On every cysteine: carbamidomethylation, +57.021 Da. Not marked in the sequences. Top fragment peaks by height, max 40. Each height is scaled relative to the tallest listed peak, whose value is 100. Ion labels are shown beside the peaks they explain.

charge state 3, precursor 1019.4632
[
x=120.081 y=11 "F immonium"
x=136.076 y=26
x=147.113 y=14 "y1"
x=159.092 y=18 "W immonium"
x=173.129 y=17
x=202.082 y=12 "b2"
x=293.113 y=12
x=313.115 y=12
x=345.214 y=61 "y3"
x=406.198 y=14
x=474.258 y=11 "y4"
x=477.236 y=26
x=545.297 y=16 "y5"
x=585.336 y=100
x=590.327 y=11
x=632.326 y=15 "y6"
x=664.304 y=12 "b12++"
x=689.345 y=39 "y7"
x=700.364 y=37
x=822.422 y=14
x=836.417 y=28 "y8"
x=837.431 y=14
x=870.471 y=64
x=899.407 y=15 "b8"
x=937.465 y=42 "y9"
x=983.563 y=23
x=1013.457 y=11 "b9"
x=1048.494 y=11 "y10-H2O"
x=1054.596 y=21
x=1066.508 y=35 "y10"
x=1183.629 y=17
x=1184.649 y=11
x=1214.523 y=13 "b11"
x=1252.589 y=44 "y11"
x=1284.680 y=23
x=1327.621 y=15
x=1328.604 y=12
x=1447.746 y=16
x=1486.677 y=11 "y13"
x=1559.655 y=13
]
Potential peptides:
* NSGLDHFQNSNIDQSFWETFGSAEPTK, 99%
Chemical formula: C134H190N36O47
Precursor mass error: +3.1 ppm
Share of listed intensity explained: 46%
Bond coverage: 16 of 26
From protein: ADP-ribosylation factor GTPase-activating protein 1 (ARFGAP1, Q8N6T3)
Protein positions: 313-339
Protein's organism: Homo sapiens
Observed mass: 3055.368 Da
Order not shown by the fragments: N1-S2, G3-Q8, S10-N11, D13-Q14, S15-F16, P25-T26

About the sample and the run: Sample organism: Homo sapiens. The fragmentation method was HCD.